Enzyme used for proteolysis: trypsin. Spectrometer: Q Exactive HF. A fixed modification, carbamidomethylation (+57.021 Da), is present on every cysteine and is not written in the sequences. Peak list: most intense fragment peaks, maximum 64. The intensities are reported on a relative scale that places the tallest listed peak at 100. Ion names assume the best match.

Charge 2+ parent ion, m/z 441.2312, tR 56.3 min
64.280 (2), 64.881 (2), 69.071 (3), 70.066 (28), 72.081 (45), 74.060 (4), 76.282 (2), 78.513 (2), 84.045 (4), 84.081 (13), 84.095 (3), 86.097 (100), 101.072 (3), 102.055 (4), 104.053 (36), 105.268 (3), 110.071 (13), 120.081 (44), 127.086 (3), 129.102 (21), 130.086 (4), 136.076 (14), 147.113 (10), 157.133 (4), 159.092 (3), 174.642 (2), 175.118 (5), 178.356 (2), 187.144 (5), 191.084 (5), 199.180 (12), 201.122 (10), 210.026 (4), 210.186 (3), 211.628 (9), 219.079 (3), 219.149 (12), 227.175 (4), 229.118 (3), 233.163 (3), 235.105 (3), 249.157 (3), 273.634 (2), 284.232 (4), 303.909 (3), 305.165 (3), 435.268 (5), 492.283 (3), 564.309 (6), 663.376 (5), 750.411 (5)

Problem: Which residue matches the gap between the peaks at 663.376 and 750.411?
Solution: Peak-to-peak difference 87.035; matches serine (S), residue mass 87.032.

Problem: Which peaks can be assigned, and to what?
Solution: 86.10 immonium L/I, 72.08 immonium V, 120.08 immonium F, 104.05 immonium M, 201.12 internal VE-CO, 564.31 y4, 435.27 y3, 191.08 a2, 663.38 y5, 175.12 y1, 750.41 y6, 84.05 immonium E-H2O, 102.06 immonium E, 305.17 y2-NH3, 229.12 internal VE, 219.08 b2

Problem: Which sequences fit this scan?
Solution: MSVELFR (high)

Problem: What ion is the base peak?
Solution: m/z 86.097 = immonium L/I; the immonium ion of leucine or isoleucine.